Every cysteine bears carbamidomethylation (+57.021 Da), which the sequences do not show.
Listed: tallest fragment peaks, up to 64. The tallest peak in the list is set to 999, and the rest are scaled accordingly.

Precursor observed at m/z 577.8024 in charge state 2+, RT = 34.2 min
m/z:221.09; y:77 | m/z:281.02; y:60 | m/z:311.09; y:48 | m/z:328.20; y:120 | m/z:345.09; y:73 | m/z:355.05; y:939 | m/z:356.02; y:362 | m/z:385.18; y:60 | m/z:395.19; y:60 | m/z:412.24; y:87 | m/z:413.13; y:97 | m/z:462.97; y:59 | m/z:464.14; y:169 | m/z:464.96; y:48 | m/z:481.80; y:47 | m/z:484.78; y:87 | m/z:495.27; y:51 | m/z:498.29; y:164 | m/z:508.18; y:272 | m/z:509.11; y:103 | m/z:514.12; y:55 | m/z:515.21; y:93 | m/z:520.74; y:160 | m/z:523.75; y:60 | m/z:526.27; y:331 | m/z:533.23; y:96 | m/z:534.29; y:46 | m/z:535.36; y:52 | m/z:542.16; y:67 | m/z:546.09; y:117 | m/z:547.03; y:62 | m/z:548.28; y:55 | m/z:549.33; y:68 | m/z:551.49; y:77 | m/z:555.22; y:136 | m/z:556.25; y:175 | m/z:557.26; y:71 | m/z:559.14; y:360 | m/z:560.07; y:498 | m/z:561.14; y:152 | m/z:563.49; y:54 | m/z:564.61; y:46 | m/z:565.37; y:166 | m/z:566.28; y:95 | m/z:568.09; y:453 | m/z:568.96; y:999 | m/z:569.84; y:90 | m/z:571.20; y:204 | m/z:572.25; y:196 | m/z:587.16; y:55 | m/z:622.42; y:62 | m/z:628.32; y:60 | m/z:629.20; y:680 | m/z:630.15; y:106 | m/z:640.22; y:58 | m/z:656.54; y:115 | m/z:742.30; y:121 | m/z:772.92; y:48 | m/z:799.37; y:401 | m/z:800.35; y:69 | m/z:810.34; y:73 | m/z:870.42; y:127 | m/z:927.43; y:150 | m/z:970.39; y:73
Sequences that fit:
1. GGIGAGLGGGLCR[Label:13C(6)15N(4)] 0.99
Taxon: Homo sapiens
Neutral mass: 1153.590 Da
Assigned peaks:
345.09  y2
515.21  y4
572.25  y5
629.20  y6
742.30  y7
799.37  y8
870.42  y9
927.43  y10
464.14  y10(2+)
520.74  y11(2+)
549.33  y12(2+)
413.13  b6
526.27  b7
640.22  b9
810.34  b11
970.39  b12
555.22  y5-NH3
395.19  b6-H2O
508.18  b7-H2O
565.37  b8-H2O
622.42  b9-H2O
328.20  a5
385.18  a6
498.29  a7 or y4-NH3
568.96  prec-H2O(2+)
509.11  b7-H2O 13C
630.15  y6 13C
800.35  y8 13C

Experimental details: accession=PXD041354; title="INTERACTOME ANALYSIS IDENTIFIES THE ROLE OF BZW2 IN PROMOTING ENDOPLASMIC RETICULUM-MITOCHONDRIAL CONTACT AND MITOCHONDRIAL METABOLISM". Source species: Homo sapiens. The sample: strain: HEK293; material: cells; genotype: stable BZW2 expression; extract: anti-FLAG immunoprecipitation. For digestion, trypsin was used. Run on Orbitrap Fusion, fragmented with CID. Fragment tolerance: 0.5 m/z.